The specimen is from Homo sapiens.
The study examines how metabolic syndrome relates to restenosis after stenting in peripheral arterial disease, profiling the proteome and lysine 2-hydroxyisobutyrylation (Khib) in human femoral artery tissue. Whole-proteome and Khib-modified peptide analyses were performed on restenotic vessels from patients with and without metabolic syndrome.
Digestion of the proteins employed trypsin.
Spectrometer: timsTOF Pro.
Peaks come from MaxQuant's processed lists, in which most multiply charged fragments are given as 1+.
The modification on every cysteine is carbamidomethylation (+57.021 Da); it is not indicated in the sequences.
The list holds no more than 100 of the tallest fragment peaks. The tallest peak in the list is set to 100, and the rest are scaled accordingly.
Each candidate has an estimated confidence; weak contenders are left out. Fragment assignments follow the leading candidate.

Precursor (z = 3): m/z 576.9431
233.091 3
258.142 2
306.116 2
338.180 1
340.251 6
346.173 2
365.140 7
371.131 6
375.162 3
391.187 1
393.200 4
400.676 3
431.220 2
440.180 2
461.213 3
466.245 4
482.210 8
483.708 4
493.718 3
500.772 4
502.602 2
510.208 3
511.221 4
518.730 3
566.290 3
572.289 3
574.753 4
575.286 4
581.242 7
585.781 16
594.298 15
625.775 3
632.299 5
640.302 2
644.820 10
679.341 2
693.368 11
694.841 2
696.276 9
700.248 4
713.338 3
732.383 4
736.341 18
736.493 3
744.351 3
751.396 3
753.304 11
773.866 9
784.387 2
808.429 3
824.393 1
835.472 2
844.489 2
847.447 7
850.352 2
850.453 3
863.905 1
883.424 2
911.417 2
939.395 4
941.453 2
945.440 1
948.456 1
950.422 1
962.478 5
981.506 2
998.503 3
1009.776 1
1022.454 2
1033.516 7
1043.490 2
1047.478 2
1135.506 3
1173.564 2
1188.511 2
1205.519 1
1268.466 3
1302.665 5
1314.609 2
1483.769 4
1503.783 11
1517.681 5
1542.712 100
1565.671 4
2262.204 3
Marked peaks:
- y2 +YR, 338.180
- y3 +Q, 466.245
- y4 +Q, 594.298
- y5 +V, 693.368
- y7 +GP, 847.447
- y8 +D, 962.478
- y9 +A, 1033.516
- y10^2 +H, 585.781
- y12^2 +WD, 736.341
- y13 +A, 1542.712
- b3 +SVA, 258.142
- b9, 939.395
- b10^2 +P, 518.730
- b11 +V, 1135.506
- b12^2 +Q, 632.299
- y8-NH3, 945.440
- int. AWDH, 510.208
Proposed peptide: SVAWDHADGPVQQYR
Probability correct: 0.99
Chemical formula: C76H109N23O24 | Calculated monoisotopic mass: 1727.8016 Da | Error: +3.4 ppm | Matched intensity: 47% | Source protein: Collagen alpha-1(XII) chain (COL12A1, Q99715) | Residues: 2042-2056 | Taxon: Homo sapiens | Neutral mass: 1727.807 Da | Residues the ladder does not order: S1-V2, W4-D5, Y14-R15